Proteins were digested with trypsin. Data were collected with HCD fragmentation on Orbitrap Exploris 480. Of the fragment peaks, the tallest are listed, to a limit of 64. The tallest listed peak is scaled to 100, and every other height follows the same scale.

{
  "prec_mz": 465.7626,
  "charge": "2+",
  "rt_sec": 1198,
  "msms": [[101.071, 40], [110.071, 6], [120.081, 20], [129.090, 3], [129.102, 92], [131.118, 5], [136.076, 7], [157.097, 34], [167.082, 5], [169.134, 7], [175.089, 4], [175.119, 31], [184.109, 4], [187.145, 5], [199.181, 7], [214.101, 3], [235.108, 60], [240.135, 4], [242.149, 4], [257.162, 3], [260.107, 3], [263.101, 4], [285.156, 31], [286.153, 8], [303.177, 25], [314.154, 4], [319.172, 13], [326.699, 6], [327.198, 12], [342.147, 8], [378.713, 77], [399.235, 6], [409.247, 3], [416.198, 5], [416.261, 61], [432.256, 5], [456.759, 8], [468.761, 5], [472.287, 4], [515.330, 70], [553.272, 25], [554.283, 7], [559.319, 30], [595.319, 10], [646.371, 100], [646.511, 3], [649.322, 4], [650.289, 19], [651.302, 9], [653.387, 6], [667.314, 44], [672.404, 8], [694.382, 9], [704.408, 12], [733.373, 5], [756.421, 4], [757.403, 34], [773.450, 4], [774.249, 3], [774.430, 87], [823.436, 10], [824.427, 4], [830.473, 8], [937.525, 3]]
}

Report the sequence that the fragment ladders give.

Precursor m/z = 465.7626, charge = 2+, neutral mass = 929.511 Da.

y series, read from the C-terminus, starting from water plus a proton (19.018):
y1 175.119: +156.101 = R
y2 303.177: +128.058 = Q
y3 416.261: +113.084 = L/I
y4 515.330: +99.069 = V
y5 646.371: +131.041 = M
y6 774.430: +128.059 = Q
Subtract the last y ion from the whole peptide (MH+): 156.09 = a gap that could be R, or G + V

b ions, from the N-terminus, starting at a proton (1.007):
b ion 157.097: +156.090 = a gap that could be R, or G + V
b ion 285.156: +128.059 = Q
b ion 416.198: +131.042 = M

So far the sequence reads <156.090>QMVLQR, with masses in place of the unread parts. Mass does not tell L from I, so L stands for either.

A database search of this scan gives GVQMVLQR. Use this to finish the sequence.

The gap of 156.090 is GV, calculated 156.090.
The whole peptide comes to 929.512 Da, against 929.511 measured.

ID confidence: confident, 99%
Peaks accounted for:
175.119	y1
303.177	y2
416.261	y3
515.330	y4
646.371	y5
774.430	y6
157.097	b2
285.156	b3
416.198	b4
286.153	y2-NH3
399.235	y3-NH3
757.403	y6-NH3
129.102	a2
257.162	a3
456.759	prec-H2O++
242.149	int LQ
260.107	int QM
101.071	Imm-Q
Apparently also in the isolation window: VGTISLSPR (2+, m/z 465.27): y4 472.287, y5 559.319, y6 672.404, y7 773.450, y8 830.473